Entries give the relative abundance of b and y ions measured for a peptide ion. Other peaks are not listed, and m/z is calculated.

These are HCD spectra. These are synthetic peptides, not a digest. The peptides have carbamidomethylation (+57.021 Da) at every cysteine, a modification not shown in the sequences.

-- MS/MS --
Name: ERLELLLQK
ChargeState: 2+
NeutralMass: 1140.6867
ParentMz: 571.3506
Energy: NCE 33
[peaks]
147.113; 0.430 <y1> | 275.171; 0.270 <y2>
286.151; 0.050 <b2> | 321.184; 0.030 <b5²⁺>
377.727; 0.070 <b6²⁺> | 388.255; 0.170 <y3>
399.235; 0.020 <b3> | 434.269; 0.030 <b7²⁺>
501.340; 0.050 <y4> | 506.829; 0.140 <y8²⁺>
528.278; 0.200 <b4> | 614.424; 0.040 <y5>
641.362; 0.460 <b5> | 743.466; 0.020 <y6>
754.446; 1.000 <b6> | 856.550; 0.030 <y7>
867.530; 0.760 <b7> | 995.588; 0.290 <b8>

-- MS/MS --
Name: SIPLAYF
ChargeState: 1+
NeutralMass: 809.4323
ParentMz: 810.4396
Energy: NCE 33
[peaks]
166.086; 0.120 <y1> | 201.123; 0.200 <b2>
298.176; 0.330 <b3> | 329.150; 0.390 <y2>
400.187; 0.180 <y3> | 482.297; 0.160 <b5>
610.324; 1.000 <y5>

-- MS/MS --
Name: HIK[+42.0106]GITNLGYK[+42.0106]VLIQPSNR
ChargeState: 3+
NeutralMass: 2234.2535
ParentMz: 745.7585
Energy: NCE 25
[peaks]
301.156; 0.020 <y5²⁺> | 460.272; 0.020 <b8²⁺>
473.247; 1.000 <y4> | 488.782; 0.020 <b9²⁺>
548.827; 0.040 <y9²⁺> | 591.361; 0.090 <b5>
601.305; 0.550 <y5> | 655.367; 0.450 <b11²⁺>
704.901; 0.350 <b12²⁺> | 714.389; 0.560 <y6>
761.443; 0.150 <b13²⁺> | 806.452; 0.130 <b7>
817.985; 0.030 <b14²⁺> | 827.473; 0.540 <y7>
919.536; 0.130 <b8> | 926.542; 0.320 <y8>
976.557; 0.180 <b9> | 1096.647; 0.090 <y9>
1139.621; 0.170 <b10> | 1309.726; 0.100 <b11>
1408.795; 0.030 <b12>

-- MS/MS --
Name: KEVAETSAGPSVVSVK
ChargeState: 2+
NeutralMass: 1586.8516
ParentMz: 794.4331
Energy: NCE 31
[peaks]
147.113; 0.260 <y1> | 246.181; 0.170 <y2>
258.145; 0.260 <b2> | 333.213; 0.520 <y3>
357.213; 0.490 <b3> | 428.250; 0.330 <b4>
432.282; 0.380 <y4> | 531.350; 0.100 <y5>
557.293; 0.430 <b5> | 578.796; 0.090 <b12²⁺>
658.341; 0.240 <b6> | 671.846; 0.050 <b14²⁺>
715.435; 0.290 <y7> | 745.373; 0.160 <b7>
772.456; 0.850 <y8> | 816.410; 0.310 <b8>
843.493; 0.530 <y9> | 873.431; 0.230 <b9>
930.525; 0.780 <y10> | 1031.573; 1.000 <y11>
1057.516; 0.180 <b11> | 1156.584; 0.200 <b12>
1160.616; 0.590 <y12> | 1231.653; 0.830 <y13>
1255.653; 0.230 <b13> | 1330.721; 0.530 <y14>
1342.685; 0.100 <b14> | 1441.753; 0.120 <b15>
1459.764; 0.210 <y15>

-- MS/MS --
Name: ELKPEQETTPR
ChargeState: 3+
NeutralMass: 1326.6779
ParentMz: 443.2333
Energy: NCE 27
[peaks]
136.589; 0.030 <y2²⁺> | 175.119; 0.070 <y1>
187.113; 0.030 <y3²⁺> | 237.637; 0.040 <y4²⁺>
243.134; 0.010 <b2> | 272.172; 0.600 <y2>
373.219; 0.400 <y3> | 474.267; 1.000 <y4>
479.235; 0.080 <y8²⁺> | 543.283; 0.250 <y9²⁺>
599.825; 0.030 <y10²⁺> | 603.310; 0.640 <y5>
725.383; 0.020 <b6> | 731.368; 0.040 <y6>
854.425; 0.020 <b7> | 957.464; 0.040 <y8>

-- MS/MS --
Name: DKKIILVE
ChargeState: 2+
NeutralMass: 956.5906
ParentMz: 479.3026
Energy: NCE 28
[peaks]
148.060; 1.000 <y1> | 244.129; 0.077 <b2>
247.129; 0.789 <y2> | 299.700; 0.019 <b5²⁺>
356.242; 0.192 <b6²⁺> | 360.213; 0.077 <y3>
372.224; 0.096 <b3> | 405.776; 0.500 <b7²⁺>
421.789; 0.192 <y7²⁺> | 473.297; 0.038 <y4>
485.308; 0.192 <b4> | 598.392; 0.385 <b5>
711.476; 0.731 <b6> | 714.476; 0.154 <y6>
810.545; 0.442 <b7>

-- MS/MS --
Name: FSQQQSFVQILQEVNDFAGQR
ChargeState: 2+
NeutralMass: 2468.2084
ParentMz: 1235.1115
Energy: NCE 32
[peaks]
175.119; 0.240 <y1> | 235.108; 0.100 <b2>
303.178; 0.080 <y2> | 360.199; 0.480 <y3>
363.166; 0.240 <b3> | 431.236; 0.360 <y4>
491.225; 0.350 <b4> | 578.305; 0.870 <y5>
619.283; 0.260 <b5> | 693.331; 0.280 <y6>
706.315; 0.120 <b6> | 807.374; 0.680 <y7>
853.384; 0.100 <b7> | 906.443; 0.460 <y8>
952.452; 0.120 <b8> | 1035.485; 0.540 <y9>
1080.511; 0.090 <b9> | 1163.544; 0.610 <y10>
1193.595; 0.080 <b10> | 1276.628; 1.000 <y11>
1306.679; 0.020 <b11> | 1389.712; 0.460 <y12>
1517.771; 0.600 <y13> | 1616.839; 0.330 <y14>
1763.907; 0.150 <y15> | 1850.940; 0.200 <y16>
1978.998; 0.050 <y17>

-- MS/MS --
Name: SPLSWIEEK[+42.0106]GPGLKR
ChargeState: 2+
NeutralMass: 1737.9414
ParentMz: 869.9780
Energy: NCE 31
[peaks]
175.119; 0.190 <y1> | 185.092; 0.240 <b2>
298.176; 0.260 <b3> | 303.214; 0.060 <y2>
385.208; 0.250 <b4> | 528.296; 0.020 <y9²⁺>
570.372; 0.180 <y5> | 571.287; 0.150 <b5>
584.838; 0.050 <y10²⁺> | 627.394; 0.460 <y6>
677.878; 0.100 <y11²⁺> | 684.372; 0.090 <b6>
721.394; 0.300 <y12²⁺> | 777.936; 0.080 <y13²⁺>
797.499; 0.330 <y7> | 813.414; 0.040 <b7>
826.462; 0.160 <y14²⁺> | 926.542; 0.380 <y8>
942.457; 0.050 <b8> | 1055.584; 1.000 <y9>
1112.562; 0.040 <b9> | 1168.668; 0.930 <y10>
1354.748; 0.440 <y11> | 1436.742; 0.020 <b13>
1441.780; 0.490 <y12> | 1554.864; 0.150 <y13>

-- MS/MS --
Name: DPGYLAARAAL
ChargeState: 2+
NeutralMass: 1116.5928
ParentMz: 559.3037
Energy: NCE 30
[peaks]
132.102; 0.040 <y1> | 203.139; 0.020 <y2>
213.087; 0.260 <b2> | 270.108; 0.560 <b3>
422.719; 0.050 <b8²⁺> | 430.277; 0.050 <y4>
433.172; 0.250 <b4> | 458.238; 0.070 <b9²⁺>
493.756; 0.050 <b10²⁺> | 501.314; 0.240 <y5>
501.790; 0.190 <y10²⁺> | 546.256; 0.160 <b5>
572.352; 0.740 <y6> | 617.293; 0.060 <b6>
685.436; 1.000 <y7> | 844.431; 0.020 <b8>
848.499; 0.210 <y8> | 905.520; 0.320 <y9>
915.468; 0.020 <b9> | 986.505; 0.030 <b10>

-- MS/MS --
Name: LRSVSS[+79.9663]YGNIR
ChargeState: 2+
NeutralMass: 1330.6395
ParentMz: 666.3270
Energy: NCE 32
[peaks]
175.119; 0.960 <y1> | 270.192; 0.270 <b2>
288.203; 0.180 <y2> | 357.224; 0.170 <b3>
456.293; 0.250 <b4> | 459.267; 0.320 <y4>
543.325; 0.140 <b5> | 622.331; 1.000 <y5>
1044.451; 0.160 <b9> | 1062.462; 0.140 <y9>

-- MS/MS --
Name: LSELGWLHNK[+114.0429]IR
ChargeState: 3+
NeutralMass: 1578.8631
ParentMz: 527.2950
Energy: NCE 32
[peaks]
175.119; 0.110 <y1> | 201.123; 0.180 <b2>
288.203; 0.060 <y2> | 330.166; 0.090 <b3>
391.225; 0.240 <y5²⁺> | 447.767; 0.180 <y6²⁺>
530.341; 0.090 <y3> | 540.807; 0.150 <y7²⁺>
569.317; 0.620 <y8²⁺> | 625.859; 0.530 <y9²⁺>
644.384; 0.410 <y4> | 686.351; 0.030 <b6>
690.381; 0.380 <y10²⁺> | 733.897; 1.000 <y11²⁺>
781.443; 0.700 <y5> | 894.527; 0.400 <y6>
1080.606; 0.070 <y7> | 1137.628; 0.160 <y8>
1250.712; 0.030 <y9> | 1292.675; 0.010 <b10>

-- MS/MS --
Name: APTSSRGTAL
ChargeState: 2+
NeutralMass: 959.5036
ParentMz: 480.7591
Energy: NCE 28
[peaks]
132.102; 0.220 <y1> | 169.097; 0.170 <b2>
203.139; 0.070 <y2> | 270.145; 0.040 <b3>
379.693; 0.060 <b8²⁺> | 415.212; 0.090 <b9²⁺>
445.241; 1.000 <y9²⁺> | 604.341; 0.140 <y6>
691.373; 0.310 <y7> | 758.379; 0.040 <b8>
792.421; 0.630 <y8> | 829.416; 0.130 <b9>
889.474; 0.080 <y9>